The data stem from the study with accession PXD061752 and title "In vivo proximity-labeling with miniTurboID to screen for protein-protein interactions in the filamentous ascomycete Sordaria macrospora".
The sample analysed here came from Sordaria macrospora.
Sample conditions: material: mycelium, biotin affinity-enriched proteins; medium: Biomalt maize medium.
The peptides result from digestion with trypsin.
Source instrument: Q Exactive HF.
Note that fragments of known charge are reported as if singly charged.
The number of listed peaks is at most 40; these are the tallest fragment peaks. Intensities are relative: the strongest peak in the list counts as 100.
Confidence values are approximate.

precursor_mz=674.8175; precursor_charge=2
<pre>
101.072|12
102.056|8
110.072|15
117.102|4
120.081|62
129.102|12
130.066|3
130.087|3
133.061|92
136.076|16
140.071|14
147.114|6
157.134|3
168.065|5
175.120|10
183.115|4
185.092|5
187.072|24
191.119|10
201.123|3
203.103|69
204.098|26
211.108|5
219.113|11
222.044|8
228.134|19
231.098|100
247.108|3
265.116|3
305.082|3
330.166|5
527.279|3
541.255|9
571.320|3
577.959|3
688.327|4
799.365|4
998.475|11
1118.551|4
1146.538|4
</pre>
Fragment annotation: [(133.061, "y1 +N"), (204.098, "y2 +A"), (1118.551, "y11"), (231.098, "b2 +TE"), (330.166, "b3 +V"), (998.475, "b10"), (187.072, "y2-NH3"), (203.103, "a2"), (191.119, "internal AF-CO"), (219.113, "internal AF"), (228.134, "internal VQ"), (101.072, "immonium Q"), (102.056, "immonium E"), (110.072, "immonium H"), (120.081, "immonium F")]
Proposed peptide: TEVQFGHAGAFAN (99%)
Molecular formula: C60H85N17O19 | Calculated mass: 1347.6208 Da | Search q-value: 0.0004 | Source protein: ATP citrate synthase (acl1, A0A8S8ZNB4) | Organism: Sordaria macrospora | Specificity: one end was not made by the enzyme | Stretches of unproven order: T1-E2, Q4-A10